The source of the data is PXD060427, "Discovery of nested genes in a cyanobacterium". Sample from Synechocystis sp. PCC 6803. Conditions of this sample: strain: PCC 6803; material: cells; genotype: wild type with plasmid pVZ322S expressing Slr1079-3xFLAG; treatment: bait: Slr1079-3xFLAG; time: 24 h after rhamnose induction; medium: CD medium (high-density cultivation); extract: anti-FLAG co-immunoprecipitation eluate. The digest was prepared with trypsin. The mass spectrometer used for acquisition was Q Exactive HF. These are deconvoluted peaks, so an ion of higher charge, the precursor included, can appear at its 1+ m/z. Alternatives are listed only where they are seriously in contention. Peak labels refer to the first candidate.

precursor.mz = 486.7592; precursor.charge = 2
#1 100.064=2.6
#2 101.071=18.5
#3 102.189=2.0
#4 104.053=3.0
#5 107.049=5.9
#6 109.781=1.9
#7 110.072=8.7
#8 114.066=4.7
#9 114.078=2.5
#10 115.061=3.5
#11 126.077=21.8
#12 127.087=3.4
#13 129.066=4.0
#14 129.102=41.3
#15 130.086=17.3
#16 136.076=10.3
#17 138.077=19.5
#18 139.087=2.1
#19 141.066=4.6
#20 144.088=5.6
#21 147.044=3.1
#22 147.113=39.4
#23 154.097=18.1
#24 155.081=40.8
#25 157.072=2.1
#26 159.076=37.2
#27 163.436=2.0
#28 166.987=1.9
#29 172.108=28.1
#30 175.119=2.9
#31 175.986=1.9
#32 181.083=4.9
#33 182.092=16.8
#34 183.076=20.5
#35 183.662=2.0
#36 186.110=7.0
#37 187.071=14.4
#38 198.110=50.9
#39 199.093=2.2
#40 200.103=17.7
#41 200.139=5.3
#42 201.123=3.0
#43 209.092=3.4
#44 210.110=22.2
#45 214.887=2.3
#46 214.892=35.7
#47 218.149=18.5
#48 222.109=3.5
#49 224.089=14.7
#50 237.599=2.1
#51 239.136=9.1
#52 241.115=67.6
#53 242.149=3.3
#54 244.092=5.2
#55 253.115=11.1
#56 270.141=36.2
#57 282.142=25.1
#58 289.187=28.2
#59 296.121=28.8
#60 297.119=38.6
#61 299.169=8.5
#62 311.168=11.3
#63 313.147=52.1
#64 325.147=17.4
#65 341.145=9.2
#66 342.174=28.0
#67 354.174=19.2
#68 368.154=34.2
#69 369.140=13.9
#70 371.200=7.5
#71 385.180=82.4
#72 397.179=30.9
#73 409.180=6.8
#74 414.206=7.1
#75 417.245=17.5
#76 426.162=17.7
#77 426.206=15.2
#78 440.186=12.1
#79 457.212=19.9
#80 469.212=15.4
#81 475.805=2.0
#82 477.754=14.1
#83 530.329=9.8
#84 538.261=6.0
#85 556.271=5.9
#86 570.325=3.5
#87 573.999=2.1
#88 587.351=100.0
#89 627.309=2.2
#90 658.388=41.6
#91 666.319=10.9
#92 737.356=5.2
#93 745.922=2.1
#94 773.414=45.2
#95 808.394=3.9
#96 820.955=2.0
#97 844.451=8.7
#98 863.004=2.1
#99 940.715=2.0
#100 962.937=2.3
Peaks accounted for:
| m/z | ion |
|---|---|
| 147.113 | y1+ +K |
| 218.149 | y2+ +A |
| 289.187 | y3+ +A |
| 417.245 | y4+ +Q |
| 530.329 | y5+ +L |
| 587.351 | y6+ +G |
| 658.388 | y7+ +A |
| 773.414 | y8+ +N[Deamidated] |
| 844.451 | y9+ +A |
| 200.103 | b2+ +QA |
| 556.271 | b6+ |
| 129.102 | y1-H2O+ |
| 130.086 | y1-NH3+ |
| 200.139 | y2-H2O+ |
| 201.123 | y2-NH3+ |
| 570.325 | y6-NH3+ |
| 182.092 | b2-H2O+ |
| 183.076 | b2-NH3+ |
| 297.119 | b3-H2O+ |
| 368.154 | b4-H2O+ |
| 369.140 | b4-NH3+ |
| 426.162 | b5-NH3+ |
| 538.261 | b6-H2O+ |
| 666.319 | b7-H2O+ |
| 737.356 | b8-H2O+ |
| 808.394 | b9-H2O+ |
| 101.071 | a1+ |
| 172.108 | a2+ |
| 477.754 | prec-H2O++ |
| 242.149 | int(AGL) |
| 244.092 | int(N[Deamidated]AG) |
| 299.169 | int(GLQ) |
Proposed sequence: QAN[Deamidated]AGLQAAK, very high
Modified residues: deamidation on N3 | Molecular formula: C40H69N13O15 | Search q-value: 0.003 | Organism: Synechocystis sp. | Observed mass: 971.504 Da | Order not shown by the fragments: none